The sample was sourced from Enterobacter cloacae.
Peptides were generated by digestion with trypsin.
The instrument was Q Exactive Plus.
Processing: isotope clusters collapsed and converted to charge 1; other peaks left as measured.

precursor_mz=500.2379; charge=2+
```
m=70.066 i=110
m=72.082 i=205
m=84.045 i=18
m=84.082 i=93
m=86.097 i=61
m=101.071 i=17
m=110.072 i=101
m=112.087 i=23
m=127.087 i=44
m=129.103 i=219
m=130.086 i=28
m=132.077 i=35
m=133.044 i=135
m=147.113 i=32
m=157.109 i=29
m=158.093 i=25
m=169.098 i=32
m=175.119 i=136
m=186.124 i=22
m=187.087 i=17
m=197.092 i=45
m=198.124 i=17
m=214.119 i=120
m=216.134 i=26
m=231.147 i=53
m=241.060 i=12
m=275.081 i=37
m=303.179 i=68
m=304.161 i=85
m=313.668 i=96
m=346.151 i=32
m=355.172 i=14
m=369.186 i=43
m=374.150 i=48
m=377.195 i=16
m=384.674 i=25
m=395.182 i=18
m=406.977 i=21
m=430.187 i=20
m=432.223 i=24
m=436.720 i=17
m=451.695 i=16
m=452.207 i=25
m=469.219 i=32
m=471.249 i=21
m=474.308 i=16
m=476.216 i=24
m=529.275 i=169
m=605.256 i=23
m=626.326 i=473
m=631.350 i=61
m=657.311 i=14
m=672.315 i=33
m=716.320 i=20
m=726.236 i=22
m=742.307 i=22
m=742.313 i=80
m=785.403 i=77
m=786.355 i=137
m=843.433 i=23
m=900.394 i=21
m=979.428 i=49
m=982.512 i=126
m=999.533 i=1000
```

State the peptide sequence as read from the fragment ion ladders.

The precursor at m/z 500.2379, charge 2+, has a neutral mass of 998.461 Da.

From the C-terminus, the y series, with water plus one proton (19.018) as its origin:
y1 175.119: +156.101 = R
y2 303.179: +128.060 = Q
y3 432.223: +129.044 = E
y4 529.275: +97.052 = P
y5 626.326: +97.051 = P
y6 786.355: +160.029 = C(+57.02)
y7 900.394: +114.039 = N
Remainder from the last y ion to MH+: 99.07 = V

b-ion ladder, read starting at the N-terminus, from a single proton (1.007):
b2 214.119: +213.112 = a gap, perhaps G + R, or N + V
b3 374.150: +160.031 = C(+57.02)

The assignment is VNC[Carbamidomethyl]PPEQR, and calculation gives its mass as 998.460 Da.

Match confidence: 0.99
What each peak is: 70.066 [P immonium]; 72.082 [V immonium]; 84.045 [E-H2O immonium]; 101.071 [Q immonium]; 112.087 [R-NH3 immonium]; 133.044 [C(cam) immonium]; 157.109 [y1-H2O]; 158.093 [y1-NH3]; 175.119 [y1]; 186.124 [a2]; 197.092 [b2-NH3]; 214.119 [b2]; 303.179 [y2]; 313.668 [y5 2+]; 346.151 [a3]; 374.150 [b3]; 384.674 [y6-H2O 2+]; 432.223 [y3]; 529.275 [y4]; 626.326 [y5]; 786.355 [y6]; 900.394 [y7]